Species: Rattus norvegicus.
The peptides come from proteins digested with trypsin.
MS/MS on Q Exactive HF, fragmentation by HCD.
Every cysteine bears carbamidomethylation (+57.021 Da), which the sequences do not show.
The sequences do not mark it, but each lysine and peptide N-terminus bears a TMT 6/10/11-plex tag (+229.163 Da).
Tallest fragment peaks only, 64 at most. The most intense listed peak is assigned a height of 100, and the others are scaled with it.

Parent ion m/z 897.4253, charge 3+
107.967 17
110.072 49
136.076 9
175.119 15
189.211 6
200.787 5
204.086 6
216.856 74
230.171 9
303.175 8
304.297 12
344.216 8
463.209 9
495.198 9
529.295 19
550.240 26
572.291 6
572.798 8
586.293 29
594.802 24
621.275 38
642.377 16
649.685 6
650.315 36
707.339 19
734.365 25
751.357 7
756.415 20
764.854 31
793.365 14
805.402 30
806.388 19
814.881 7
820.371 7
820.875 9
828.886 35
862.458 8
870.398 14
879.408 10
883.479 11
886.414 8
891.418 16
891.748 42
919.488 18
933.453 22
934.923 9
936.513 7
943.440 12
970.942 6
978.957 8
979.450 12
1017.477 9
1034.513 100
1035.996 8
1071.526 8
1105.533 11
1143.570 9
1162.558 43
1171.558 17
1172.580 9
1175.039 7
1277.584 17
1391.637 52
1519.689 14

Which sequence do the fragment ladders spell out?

The neutral mass calculated from the precursor m/z 897.4253 and charge 3+ is 2689.254 Da.

y ladder from the C-terminus, baseline water + proton = 19.018:
y1 175.119: +156.101 = R
y2 303.175: +128.056 = Q
y3 463.209: +160.034 = C(+57.02)
y4 550.240: +87.031 = S
y5 621.275: +71.035 = A
y6 734.365: +113.090 = L/I
y7 805.402: +71.037 = A
y8 933.453: +128.051 = Q
y10 1105.533: +172.080 = perhaps A + T (order unknown)
y11 1162.558: +57.025 = G
y12 1277.584: +115.026 = D
y13 1391.637: +114.053 = N
y14 1519.689: +128.052 = Q
Last y ion to MH+: 1170.57 = unidentified residues

Start at 1.007 (a proton) and follow the b series from the N-terminus:
b1 344.216: +343.209 = N with the terminal +229.16
b3 529.295: +185.079 = perhaps A + N, or G + Q (order unknown)
b4 642.377: +113.082 = L/I
b5 756.415: +114.038 = N
b6 919.488: +163.073 = Y
b7 1034.513: +115.025 = D
b8 1171.558: +137.045 = H

Result: N(185.079 Da)LNYDHQNDG(172.080 Da)QALASCQR, incomplete where a mass is shown. Leu and Ile weigh the same, so both are written L.

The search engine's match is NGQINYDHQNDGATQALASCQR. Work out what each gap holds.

Gap 185.079 -> GQ (185.080)
Gap 172.080 -> AT (172.085)
Calculated mass 2689.247 Da; observed 2689.254 Da.

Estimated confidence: very high
Labelled peaks:
110.07  H immonium
136.08  Y immonium
175.12  y1
230.17  whole tag
303.18  y2
344.22  b1
463.21  y3
495.20  DHQN internal
529.30  b3
550.24  y4
586.29  b8(2+)
621.28  y5
642.38  b4
650.32  b9(2+)
707.34  b10(2+)
734.37  y6
751.36  y14-H2O(2+)
756.42  b5
764.85  b11(2+)
793.37  b12(2+)
805.40  y7
820.37  b13-NH3(2+)
820.88  b13-NH3(2+) isotope
828.89  b13(2+)
870.40  b14-H2O(2+)
879.41  b14(2+)
891.42  parent-H2O(3+)
891.75  parent-NH3(3+)
919.49  b6
933.45  y8
934.92  b15-NH3(2+)
943.44  b15(2+)
978.96  b16(2+)
979.45  b16(2+) isotope
1017.48  b7-NH3
1034.51  b7
1105.53  y10
1143.57  a8
1162.56  y11
1171.56  b8
1277.58  y12
1391.64  y13
1519.69  y14